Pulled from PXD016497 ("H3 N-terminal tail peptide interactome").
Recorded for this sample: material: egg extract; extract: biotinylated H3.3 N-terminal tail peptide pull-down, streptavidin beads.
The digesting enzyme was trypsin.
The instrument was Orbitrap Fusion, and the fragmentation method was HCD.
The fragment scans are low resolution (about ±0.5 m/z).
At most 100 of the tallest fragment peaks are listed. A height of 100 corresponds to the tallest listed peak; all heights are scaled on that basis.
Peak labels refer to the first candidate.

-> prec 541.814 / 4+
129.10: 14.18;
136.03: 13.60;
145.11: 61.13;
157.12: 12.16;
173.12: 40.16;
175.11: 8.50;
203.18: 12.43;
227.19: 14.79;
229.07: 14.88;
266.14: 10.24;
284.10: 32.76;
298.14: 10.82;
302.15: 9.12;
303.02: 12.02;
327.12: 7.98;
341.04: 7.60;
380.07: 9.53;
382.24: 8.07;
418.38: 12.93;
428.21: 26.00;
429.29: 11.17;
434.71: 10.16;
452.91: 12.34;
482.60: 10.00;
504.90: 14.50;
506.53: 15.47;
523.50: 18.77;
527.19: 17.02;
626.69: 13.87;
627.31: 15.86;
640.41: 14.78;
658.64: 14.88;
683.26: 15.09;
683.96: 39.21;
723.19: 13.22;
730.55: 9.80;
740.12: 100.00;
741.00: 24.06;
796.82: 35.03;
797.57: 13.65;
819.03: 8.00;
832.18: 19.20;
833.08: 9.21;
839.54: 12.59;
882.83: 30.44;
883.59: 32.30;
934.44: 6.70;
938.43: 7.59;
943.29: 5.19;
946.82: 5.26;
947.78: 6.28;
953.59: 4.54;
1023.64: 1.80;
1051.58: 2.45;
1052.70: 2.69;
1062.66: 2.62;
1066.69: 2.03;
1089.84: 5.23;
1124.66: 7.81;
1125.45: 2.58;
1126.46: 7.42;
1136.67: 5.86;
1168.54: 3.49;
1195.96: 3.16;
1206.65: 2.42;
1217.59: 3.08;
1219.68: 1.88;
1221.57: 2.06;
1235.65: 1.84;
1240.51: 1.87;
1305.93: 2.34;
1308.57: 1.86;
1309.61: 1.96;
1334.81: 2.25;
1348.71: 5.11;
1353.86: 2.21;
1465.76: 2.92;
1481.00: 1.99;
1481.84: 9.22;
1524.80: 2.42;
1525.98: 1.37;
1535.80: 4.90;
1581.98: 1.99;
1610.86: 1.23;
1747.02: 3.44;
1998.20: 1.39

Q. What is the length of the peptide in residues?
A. Peptide length = 20 residues.

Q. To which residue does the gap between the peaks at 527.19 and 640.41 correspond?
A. With a residue mass of 113.08, leucine or isoleucine (L/I) matches the gap of 113.22.

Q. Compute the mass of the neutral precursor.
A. 2163.227 Da, which is the difference m/z − 1.00728 multiplied by 4.

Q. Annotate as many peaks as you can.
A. y2 +HK = 284.10; y3 +G = 341.04; y4 +S = 428.21; y5 +V = 527.19; y6 +I = 640.41; y11^2 = 627.31; y11^3 = 418.38; y12^2 +L = 683.26; y13^2 +L = 740.12; y14^2 +I = 796.82; y15^2 +A = 832.18; y16^2 +T = 882.83; b2 +TA = 173.12; b14 = 1524.80; y1-18 = 129.10; y2-18 = 266.14; y12-17 = 1348.71; y16-17 = 1747.02; a2 = 145.11; b14+i = 1525.98

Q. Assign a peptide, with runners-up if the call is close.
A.
- TAVETAILLLRIDDIVSGHK (99%)